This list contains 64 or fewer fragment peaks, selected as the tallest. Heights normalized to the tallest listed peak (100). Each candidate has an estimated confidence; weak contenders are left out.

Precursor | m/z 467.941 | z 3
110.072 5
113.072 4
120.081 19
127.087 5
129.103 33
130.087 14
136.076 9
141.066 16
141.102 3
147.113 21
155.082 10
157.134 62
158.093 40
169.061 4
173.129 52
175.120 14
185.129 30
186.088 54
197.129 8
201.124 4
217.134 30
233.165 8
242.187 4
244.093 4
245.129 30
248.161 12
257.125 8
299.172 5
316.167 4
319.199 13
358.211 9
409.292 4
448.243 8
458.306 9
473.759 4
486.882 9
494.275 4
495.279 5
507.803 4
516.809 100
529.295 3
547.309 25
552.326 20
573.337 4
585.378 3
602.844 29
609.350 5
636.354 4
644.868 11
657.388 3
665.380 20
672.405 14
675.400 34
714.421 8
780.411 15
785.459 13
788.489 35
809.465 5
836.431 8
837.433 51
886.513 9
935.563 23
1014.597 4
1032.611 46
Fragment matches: y1 +K at 147.11 | y2 +T at 248.16 | y3 +A at 319.20 | y4 +E at 448.24 | y5 +V at 547.31 | y6 +K at 675.40 | y7 +I at 788.49 | y8 +F at 935.56 | y9 +P at 1032.61 | y9(2+) at 516.81 | y10(2+) +A at 552.33 | y11(2+) +N at 609.35 | y12(2+) +A at 644.87 | b2 +LA at 185.13 | b3 +N at 299.17 | y1-18 at 129.10 | y1-17 at 130.09 | y5-18 at 529.30 | y6-18 at 657.39 | y9-18 at 1014.60 | y9-18(2+) at 507.80 | y12-17(2+) at 636.35 | a2 at 157.13 | internal AN-28 at 158.09 | internal AN at 186.09 | internal PF-28 at 217.13 | internal IK at 242.19 | internal PF at 245.13 | internal ANA at 257.13 | internal APF at 316.17 | internal PFI at 358.21 | internal PFIKV at 585.38 | internal PFIKVE at 714.42 | immonium F at 120.08
Leading candidate: LANAPFIKVEATK (99%)
Modifications: none; Molecular formula: C65H108N16O18; Theoretical neutral mass: 1400.8028 Da; Precursor neutral mass: 1400.801 Da; Order taken from the database: none

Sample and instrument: Digest: trypsin. These are HCD spectra acquired on Q Exactive.